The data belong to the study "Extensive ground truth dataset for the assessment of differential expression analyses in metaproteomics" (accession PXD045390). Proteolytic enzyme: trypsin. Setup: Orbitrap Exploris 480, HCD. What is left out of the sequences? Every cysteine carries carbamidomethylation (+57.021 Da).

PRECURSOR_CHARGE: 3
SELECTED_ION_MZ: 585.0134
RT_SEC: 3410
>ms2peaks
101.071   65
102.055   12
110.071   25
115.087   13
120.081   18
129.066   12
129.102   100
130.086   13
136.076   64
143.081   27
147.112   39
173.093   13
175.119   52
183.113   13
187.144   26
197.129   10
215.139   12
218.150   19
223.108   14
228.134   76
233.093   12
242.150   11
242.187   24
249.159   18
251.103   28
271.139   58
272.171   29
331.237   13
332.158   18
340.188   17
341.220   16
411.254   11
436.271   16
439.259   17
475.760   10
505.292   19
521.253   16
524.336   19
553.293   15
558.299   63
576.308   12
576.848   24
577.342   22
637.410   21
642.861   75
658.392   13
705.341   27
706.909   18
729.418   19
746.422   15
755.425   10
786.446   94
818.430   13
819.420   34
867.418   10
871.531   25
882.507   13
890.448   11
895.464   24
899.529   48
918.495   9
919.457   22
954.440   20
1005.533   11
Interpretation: GAVLKPSAASPHLLVHR (confidence 99%)
Modifications: none | Molecular formula: C79H133N25O20 | Precursor mass error: +1.4 ppm | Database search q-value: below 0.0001 | Measured neutral mass: 1752.018 Da
Labelled peaks: {"228.13": "b3", "642.86": "y12^2", "101.07": "a2", "175.12": "y1", "871.53": "y7", "110.07": "Imm-H", "637.41": "y5", "524.34": "y4", "706.91": "y13^2", "341.22": "b4", "436.27": "y7^2", "882.51": "b10", "129.07": "b2", "411.25": "y3"}